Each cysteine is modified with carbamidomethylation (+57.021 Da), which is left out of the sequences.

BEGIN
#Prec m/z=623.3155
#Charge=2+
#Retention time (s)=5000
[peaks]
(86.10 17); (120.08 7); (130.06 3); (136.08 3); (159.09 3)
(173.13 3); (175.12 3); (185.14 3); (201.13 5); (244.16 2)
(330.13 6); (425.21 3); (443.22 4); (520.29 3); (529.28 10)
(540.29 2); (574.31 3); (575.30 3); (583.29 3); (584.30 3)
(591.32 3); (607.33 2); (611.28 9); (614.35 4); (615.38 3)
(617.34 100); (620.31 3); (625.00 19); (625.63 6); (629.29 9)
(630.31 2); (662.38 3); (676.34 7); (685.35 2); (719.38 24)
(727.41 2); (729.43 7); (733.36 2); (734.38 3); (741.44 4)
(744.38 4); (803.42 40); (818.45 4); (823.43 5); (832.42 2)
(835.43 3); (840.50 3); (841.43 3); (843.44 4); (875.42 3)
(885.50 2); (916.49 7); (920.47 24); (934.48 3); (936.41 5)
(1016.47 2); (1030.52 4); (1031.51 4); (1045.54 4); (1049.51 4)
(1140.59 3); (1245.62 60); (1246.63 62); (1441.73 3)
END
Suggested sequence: EAELWPTMLR
Confidence: 0.99
Precursor error: -4.7 ppm | Explained intensity: 58% | Bond coverage: 6 of 9 | Precursor neutral mass: 1244.616 Da | Residues the ladder does not order: E1-A2, T7-L9
Labelled peaks:
- 86.10: L/I immonium
- 159.09: W immonium
- 175.12: y(1)
- 330.13: b(3)
- 425.21: b(4)-H2O
- 443.22: b(4)
- 520.29: y(4)
- 611.28: b(5)-H2O
- 617.34: y(5)
- 629.29: b(5)
- 803.42: y(6)
- 916.49: y(7)
- 1045.54: y(8)
- 1245.62: prec
- 1246.63: prec 13C

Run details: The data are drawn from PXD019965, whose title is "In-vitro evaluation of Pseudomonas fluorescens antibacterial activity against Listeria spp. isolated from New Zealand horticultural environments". The sample analysed here came from Pseudomonas fluorescens. Experimental condition: material: cells; medium: BHI broth; time: 24 h growth; extract: whole-cell lysate, tryptic digest. Digestion protease: trypsin. Analysis was carried out on TripleTOF 6600.